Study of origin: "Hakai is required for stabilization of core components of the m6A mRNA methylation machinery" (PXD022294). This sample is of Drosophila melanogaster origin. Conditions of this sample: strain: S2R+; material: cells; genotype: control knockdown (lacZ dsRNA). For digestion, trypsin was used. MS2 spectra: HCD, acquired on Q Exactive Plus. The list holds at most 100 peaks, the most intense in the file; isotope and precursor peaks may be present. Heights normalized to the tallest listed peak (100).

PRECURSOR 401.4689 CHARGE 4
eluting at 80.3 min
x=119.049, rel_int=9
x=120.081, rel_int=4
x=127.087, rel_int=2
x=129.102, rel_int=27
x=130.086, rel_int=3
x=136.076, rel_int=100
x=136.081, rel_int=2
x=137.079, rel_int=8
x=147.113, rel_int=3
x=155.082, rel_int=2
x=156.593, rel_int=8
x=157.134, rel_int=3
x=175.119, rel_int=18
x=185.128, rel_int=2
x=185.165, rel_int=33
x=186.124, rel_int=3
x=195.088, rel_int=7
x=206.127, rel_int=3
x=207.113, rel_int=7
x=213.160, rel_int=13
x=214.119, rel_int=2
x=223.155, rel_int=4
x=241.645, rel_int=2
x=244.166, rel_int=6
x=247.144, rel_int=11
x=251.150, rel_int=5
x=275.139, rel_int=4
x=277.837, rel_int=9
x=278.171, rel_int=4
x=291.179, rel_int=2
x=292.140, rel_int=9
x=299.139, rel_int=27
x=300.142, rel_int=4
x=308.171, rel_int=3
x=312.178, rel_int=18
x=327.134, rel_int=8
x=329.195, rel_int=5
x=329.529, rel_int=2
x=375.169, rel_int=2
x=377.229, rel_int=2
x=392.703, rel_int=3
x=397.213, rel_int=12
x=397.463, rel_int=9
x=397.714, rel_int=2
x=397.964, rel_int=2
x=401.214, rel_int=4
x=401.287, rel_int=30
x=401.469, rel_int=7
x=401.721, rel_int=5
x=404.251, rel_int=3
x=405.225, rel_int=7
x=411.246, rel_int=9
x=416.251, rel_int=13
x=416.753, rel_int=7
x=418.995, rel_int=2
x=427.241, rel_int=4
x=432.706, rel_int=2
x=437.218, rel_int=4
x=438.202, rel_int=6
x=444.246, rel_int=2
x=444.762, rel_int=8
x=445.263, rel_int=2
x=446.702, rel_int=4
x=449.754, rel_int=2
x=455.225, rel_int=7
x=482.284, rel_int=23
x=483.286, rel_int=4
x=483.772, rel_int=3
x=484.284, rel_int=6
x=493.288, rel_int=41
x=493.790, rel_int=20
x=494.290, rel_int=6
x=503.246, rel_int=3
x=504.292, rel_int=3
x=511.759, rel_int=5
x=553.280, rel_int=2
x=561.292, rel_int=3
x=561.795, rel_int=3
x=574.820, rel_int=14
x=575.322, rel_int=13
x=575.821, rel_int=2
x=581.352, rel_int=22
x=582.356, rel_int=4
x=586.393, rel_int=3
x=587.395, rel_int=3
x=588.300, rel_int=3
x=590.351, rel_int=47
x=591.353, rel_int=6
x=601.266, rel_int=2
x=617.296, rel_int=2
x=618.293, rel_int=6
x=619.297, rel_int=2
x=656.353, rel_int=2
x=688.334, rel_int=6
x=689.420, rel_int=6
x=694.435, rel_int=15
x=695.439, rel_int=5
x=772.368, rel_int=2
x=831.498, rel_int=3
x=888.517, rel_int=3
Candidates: {"KYYYPGHLVAVHR": "99%"}
Modified residues: none; Calculated monoisotopic mass: 1601.8467 Da; Mass error: -0.1 ppm; Share of listed intensity explained: 73%; Source protein: Enhancer of mRNA-decapping protein 4 homolog (Ge-1, Q9VKK1); Order not fixed by the main ion series: K1-Y2
Ions assigned: 136.076 immonium Y; 493.288 y9++; 185.165 internal LV-CO; 299.139 internal YY-CO; 482.284 y4; 581.352 y5; 493.790 y9++ isotope; 175.119 y1; 312.178 y2; 694.435 y6; 574.820 y10++; 416.251 y7++; 575.322 y10++ isotope; 213.160 internal LV; 397.213 precursor-NH3++++; 277.837 y7+++; 411.246 y3; 292.140 internal PGH; 397.463 precursor-NH3++++ isotope; 444.762 y8++; 327.134 internal YY; 137.079 immonium Y isotope; 156.593 y2++; 401.469 precursor++++; 195.088 internal GH; 416.753 y7++ isotope; 455.225 b3; 405.225 internal PGHL; 438.202 b3-NH3; 618.293 b4; 494.290 y9++ 2nd isotope; 251.150 internal HL; 511.759 b8++; 329.195 y9+++; 695.439 y6 isotope; 401.721 precursor++++ isotope; 275.139 b2-NH3; 582.356 y5 isotope; 483.286 y4 isotope; 278.171 y7+++ isotope; 446.702 b7-NH3++; 437.218 b3-H2O; 300.142 internal YY-CO isotope; 223.155 internal HL-CO; 503.246 b8-NH3++; 206.127 y3++; 888.517 y8; 504.292 internal PGHLV; 561.795 b9++ isotope; 831.498 y7; 308.171 internal GHL; 588.300 b10-NH3++; 561.292 b9++; 329.529 y9+++ isotope; 397.714 precursor-NH3++++ 2nd isotope; 772.368 b6; 155.082 internal PG; 397.964 precursor-NH3++++ 3rd isotope; 656.353 y11++; 241.645 y4++; 619.297 b4 isotope; 127.087 internal PG-CO; 575.821 y10++ 2nd isotope; 291.179 y5++; 445.263 y8++ isotope; 601.266 b4-NH3